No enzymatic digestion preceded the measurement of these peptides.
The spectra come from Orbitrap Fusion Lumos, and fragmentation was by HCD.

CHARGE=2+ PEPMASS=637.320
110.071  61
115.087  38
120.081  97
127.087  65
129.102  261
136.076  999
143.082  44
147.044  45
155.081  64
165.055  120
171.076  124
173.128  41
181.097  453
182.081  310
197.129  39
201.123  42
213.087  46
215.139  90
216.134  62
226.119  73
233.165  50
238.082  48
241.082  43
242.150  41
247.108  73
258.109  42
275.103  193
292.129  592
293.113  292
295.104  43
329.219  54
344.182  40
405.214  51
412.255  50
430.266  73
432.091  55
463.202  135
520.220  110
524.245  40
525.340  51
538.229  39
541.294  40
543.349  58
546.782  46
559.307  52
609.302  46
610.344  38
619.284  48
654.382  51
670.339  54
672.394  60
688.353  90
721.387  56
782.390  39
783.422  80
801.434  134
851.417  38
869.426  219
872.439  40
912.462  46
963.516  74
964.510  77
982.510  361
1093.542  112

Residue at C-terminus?
Tyrosine (Y)

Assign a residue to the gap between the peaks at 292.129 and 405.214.
A residue mass of 113.084, that of leucine or isoleucine (L/I), matches the observed gap of 113.085.

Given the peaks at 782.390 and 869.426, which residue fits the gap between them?
The separation is 87.036, consistent with serine (S) at residue mass 87.032.

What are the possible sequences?
* YQISKTIEEY 99%

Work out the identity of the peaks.
136.076	Y immonium
173.128	internal IS-CO
182.081	y1
197.129	internal TI-H2O
201.123	internal IS
215.139	internal TI
216.134	internal SK
242.150	internal QI
275.103	b2-NH3
292.129	b2
293.113	y2-H2O
329.219	internal ISK
344.182	internal TIE
405.214	b3
430.266	internal ISKT
546.782	b9++
721.387	b6
782.390	y6
851.417	y7-H2O
869.426	y7
963.516	b8
982.510	y8
1093.542	y9-NH3